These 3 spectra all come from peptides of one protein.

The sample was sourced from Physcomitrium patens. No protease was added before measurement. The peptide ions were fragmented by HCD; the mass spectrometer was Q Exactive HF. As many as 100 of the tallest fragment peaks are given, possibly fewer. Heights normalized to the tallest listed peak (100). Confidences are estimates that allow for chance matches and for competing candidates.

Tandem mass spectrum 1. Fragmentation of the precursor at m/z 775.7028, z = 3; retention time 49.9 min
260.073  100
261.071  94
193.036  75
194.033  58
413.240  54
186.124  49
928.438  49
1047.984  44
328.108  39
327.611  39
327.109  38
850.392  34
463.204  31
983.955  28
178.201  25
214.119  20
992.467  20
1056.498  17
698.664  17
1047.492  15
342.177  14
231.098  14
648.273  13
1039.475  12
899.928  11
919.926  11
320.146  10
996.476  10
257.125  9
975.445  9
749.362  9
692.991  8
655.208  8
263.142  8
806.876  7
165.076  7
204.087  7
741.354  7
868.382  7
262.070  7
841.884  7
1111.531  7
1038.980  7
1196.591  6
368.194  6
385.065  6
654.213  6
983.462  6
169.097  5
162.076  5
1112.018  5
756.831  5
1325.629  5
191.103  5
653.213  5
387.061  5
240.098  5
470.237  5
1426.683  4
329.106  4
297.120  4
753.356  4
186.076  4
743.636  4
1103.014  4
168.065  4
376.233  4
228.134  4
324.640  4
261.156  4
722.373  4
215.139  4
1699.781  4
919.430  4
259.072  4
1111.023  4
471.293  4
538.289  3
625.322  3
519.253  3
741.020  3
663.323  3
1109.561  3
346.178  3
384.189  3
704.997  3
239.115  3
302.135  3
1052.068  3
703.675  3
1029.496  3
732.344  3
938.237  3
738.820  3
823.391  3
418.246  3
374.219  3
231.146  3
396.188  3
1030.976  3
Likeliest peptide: NVQQGVSDATESIKDSFSGNKN
ID confidence: confident, 99%
Peak identities: {"y2": 261.156, "y5": 519.253, "y7": 753.356, "y8": 868.382, "y9": 996.476, "y10": 1109.561, "y11": 1196.591, "y12": 1325.629, "y12++": 663.323, "y13": 1426.683, "y14++": 749.362, "y15++": 806.876, "y16": 1699.781, "y16++": 850.392, "y17++": 899.928, "y18++": 928.438, "y19++": 992.467, "y20++": 1056.498, "b2": 214.119, "b3": 342.177, "b4": 470.237, "y16-NH3++": 841.884, "y18-H2O++": 919.430, "y18-NH3++": 919.926, "y19-NH3++": 983.955, "y20-H2O++": 1047.492, "y20-NH3++": 1047.984, "a2": 186.124, "int(VSD)": 302.135}

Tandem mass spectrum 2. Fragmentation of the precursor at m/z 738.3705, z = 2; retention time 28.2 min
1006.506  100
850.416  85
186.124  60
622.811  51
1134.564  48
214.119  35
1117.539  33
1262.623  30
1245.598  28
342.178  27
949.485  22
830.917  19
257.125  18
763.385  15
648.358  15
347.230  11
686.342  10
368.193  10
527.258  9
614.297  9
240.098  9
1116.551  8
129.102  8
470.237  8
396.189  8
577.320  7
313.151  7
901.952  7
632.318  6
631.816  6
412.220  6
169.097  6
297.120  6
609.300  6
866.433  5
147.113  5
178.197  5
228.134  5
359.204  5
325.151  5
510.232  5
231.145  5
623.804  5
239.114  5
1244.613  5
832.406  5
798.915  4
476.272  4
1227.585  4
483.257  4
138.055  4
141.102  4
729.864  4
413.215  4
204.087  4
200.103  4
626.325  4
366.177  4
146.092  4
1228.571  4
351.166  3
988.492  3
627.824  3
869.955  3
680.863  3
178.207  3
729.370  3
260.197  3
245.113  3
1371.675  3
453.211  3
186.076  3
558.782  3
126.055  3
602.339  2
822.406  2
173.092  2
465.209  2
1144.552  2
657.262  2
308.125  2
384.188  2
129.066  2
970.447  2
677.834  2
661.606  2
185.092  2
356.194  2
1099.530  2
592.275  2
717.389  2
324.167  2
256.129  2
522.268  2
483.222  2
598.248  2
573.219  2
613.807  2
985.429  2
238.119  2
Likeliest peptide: NVQQGVSDATESIK
ID confidence: confident, 99%
Peak identities: {"y1": 147.113, "y2": 260.197, "y3": 347.230, "y4": 476.272, "y5": 577.320, "y6": 648.358, "y7": 763.385, "y8": 850.416, "y9": 949.485, "y10": 1006.506, "y11": 1134.564, "y12": 1262.623, "y12++": 631.816, "b2": 214.119, "b3": 342.178, "b4": 470.237, "b5": 527.258, "b6": 626.325, "y1-H2O": 129.102, "y8-H2O": 832.406, "y10-H2O": 988.492, "y11-H2O": 1116.551, "y11-NH3": 1117.539, "y11-H2O++": 558.782, "y12-H2O": 1244.613, "y12-NH3": 1245.598, "y12-H2O++": 622.811, "b3-H2O": 324.167, "b3-NH3": 325.151, "b4-NH3": 453.211, "b5-NH3": 510.232, "b6-NH3": 609.300, "a2": 186.124, "precursor-H2O++": 729.370, "precursor-NH3++": 729.864, "int(AT)": 173.092, "int(VQ)": 228.134, "int(QQ)": 257.125, "int(VQQ)": 356.194, "int(VQQG)": 413.215, "y12++ M+1": 632.318}

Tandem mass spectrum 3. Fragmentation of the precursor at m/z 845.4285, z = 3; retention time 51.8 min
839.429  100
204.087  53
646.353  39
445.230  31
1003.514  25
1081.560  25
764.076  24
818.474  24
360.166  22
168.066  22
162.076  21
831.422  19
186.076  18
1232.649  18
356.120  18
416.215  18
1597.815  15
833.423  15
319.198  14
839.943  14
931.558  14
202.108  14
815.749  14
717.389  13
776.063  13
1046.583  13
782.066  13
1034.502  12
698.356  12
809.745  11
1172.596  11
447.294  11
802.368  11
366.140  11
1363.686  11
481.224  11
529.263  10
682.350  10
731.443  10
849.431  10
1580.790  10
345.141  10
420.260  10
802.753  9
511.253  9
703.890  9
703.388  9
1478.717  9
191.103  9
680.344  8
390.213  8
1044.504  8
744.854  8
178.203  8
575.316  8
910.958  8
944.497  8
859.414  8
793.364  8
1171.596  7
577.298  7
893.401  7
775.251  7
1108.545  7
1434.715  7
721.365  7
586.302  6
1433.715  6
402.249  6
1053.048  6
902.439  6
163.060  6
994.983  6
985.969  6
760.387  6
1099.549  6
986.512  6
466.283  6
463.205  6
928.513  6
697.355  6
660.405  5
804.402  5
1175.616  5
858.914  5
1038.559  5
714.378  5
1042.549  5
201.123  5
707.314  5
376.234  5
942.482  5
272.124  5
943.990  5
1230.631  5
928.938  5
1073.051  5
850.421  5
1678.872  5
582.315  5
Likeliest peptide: EDKGVGKTLQDMGEDLSANVKKTA
ID confidence: confident, 99%
Peak identities: {"y2": 191.103, "y3": 319.198, "y4": 447.294, "y6": 660.405, "y7": 731.443, "y8": 818.474, "y9": 931.558, "y9++": 466.283, "y10": 1046.583, "y12": 1232.649, "y13": 1363.686, "y13++": 682.350, "y14": 1478.717, "y17++": 910.958, "y19++": 1003.514, "y20++": 1053.048, "y21++": 1081.560, "y22+++": 764.076, "b5": 529.263, "b7": 714.378, "b9": 928.513, "b11": 1171.596, "b11++": 586.302, "b14++": 744.854, "b15++": 802.368, "b16++": 858.914, "b20++": 1044.504, "b21++": 1108.545, "b22++": 1172.596, "y21-NH3++": 1073.051, "b5-H2O": 511.253, "b7-NH3": 697.355, "b10-H2O": 1038.559, "b11-H2O++": 577.298, "b15-H2O++": 793.364, "b18-H2O++": 928.938, "b19-H2O++": 985.969, "b21-H2O++": 1099.549, "precursor-H2O+++": 839.429, "int(LS)": 201.123, "b16++ M+1": 859.414}

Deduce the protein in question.
Uncharacterized protein (LOC112295848, A0A2K1IWY2).

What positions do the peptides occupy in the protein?
EDKGVGKTLQDMGEDLSANVKKTA (64-87), NVQQGVSDATESIK (180-193), NVQQGVSDATESIKDSFSGNKN (180-201).

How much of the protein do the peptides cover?
Coverage 23% (46/201 residues).